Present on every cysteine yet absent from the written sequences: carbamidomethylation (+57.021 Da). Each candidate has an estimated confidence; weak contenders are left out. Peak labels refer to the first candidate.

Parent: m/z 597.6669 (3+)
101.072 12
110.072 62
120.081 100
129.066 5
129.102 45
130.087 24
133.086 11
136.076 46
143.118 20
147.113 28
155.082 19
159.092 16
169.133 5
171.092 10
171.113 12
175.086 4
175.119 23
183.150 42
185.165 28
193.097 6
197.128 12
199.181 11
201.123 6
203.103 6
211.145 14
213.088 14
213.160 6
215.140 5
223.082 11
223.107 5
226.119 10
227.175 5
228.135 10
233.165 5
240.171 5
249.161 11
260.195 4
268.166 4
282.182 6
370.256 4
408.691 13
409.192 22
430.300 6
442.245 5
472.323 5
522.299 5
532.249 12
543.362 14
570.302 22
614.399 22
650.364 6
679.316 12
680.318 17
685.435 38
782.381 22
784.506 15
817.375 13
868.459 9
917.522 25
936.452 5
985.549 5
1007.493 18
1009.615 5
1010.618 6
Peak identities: 101.072: Q immonium, 175.119: y1, 442.245: b3, 472.323: y4, 543.362: y5, 570.302: b4, 614.399: y6, 685.435: y7, 782.381: b6, 784.506: y8, 936.452: b8, 1007.493: b9, 1009.615: y11
Proposed sequence: [Carbamyl]-RLEQPDPGAVAAAAILR
How sure: confident
Mods: carbamylation on the N-terminus
Monoisotopic mass: 1789.9799 Da
Explained intensity: 21%
Cleavages seen: 10 of 16
From protein: Triokinase/FMN cyclase (TKFC, Q3LXA3)
Taxon: Homo sapiens
Order taken from the database: R1-E3, P5-D6, P7-G8, A14-L16

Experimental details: The origin of the sample is Homo sapiens. Sample conditions: material: liver tissue; method: LC-MS/MS, Q Exactive HF. Frag. method: HCD.